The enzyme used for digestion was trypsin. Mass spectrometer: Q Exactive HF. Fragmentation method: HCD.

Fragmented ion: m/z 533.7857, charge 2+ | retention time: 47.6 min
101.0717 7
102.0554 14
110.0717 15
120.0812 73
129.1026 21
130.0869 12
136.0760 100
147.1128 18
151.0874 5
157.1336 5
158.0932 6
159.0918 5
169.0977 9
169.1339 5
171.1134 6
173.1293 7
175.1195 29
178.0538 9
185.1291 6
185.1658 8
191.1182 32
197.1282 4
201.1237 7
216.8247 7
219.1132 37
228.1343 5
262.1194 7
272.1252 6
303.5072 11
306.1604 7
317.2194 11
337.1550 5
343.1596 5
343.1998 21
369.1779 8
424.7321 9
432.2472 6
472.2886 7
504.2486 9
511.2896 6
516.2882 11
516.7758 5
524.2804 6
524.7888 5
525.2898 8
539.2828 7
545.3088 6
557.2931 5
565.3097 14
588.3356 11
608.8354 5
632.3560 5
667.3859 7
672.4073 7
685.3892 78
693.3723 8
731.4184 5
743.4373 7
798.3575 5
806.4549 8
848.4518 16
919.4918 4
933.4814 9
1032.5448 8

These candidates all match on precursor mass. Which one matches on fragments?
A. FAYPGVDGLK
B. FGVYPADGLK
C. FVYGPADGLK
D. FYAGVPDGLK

A fits best. Matched b and y ion counts: 10 for A, 4 for B, 4 for C and 6 for D.

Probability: 0.99
Ion assignments:
y1 +K	147.1128
y3 +GL	317.2194
y4 +D	432.2472
y6 +GV	588.3356
y7 +P	685.3892
y7++	343.1998
y8 +Y	848.4518
y8++	424.7321
y9 +A	919.4918
b2 +FA	219.1132
y1-H2O	129.1026
y1-NH3	130.0869
y7-H2O	667.3859
a2	191.1182
internal GL	171.1134
internal GVD	272.1252
internal PGVD	369.1779
internal PGVDGL	539.2828
immonium F	120.0812
immonium Y	136.0760